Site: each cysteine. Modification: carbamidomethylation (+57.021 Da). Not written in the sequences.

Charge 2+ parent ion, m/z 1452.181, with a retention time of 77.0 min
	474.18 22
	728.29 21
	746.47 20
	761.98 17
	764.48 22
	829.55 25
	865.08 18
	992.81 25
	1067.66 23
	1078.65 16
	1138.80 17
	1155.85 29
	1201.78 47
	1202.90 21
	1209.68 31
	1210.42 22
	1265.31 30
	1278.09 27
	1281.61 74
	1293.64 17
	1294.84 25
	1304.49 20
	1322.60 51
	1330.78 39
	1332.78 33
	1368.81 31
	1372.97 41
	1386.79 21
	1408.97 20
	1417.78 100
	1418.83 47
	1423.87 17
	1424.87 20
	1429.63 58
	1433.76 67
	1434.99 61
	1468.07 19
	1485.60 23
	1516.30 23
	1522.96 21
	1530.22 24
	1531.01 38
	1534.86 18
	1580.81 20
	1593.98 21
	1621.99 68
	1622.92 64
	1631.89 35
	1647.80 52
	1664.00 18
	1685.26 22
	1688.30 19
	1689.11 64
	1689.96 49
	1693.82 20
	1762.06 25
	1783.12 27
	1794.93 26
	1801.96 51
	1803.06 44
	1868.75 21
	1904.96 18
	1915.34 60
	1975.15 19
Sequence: DSGDTVQVGEIIGTISEGAGESSAPAPTEK isolated at M+1
Assignment confidence: fair
Runners-up: n/a
Matched peaks: y13 at 1201.78; y14 at 1330.78; y15 at 1417.78; y16 at 1531.01; y17 at 1631.89; y18 at 1689.11; y19 at 1801.96; y20 at 1915.34; y27 2+ at 1322.60; b14 at 1372.97; y24-H2O 2+ at 1155.85; y13 M+1 at 1202.90; y15 M+1 at 1418.83; y18 M+1 at 1689.96; y19 M+1 at 1803.06

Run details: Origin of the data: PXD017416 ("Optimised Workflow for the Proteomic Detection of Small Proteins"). organism=Bacillus subtilis subsp. subtilis str. 168. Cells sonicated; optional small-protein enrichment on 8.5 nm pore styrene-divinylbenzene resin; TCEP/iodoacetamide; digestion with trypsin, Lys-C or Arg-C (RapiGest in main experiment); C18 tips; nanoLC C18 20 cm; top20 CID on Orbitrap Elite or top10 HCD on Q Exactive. Recorded for this sample: strain: 168 trp+; material: cells (intracellular proteins); extract: Lys-C digest; method: LTQ Orbitrap Elite, CID. Proteolysis was carried out with trypsin. The spectra were recorded with CID fragmentation. Fragment masses are of low resolution, good to about 0.5 m/z.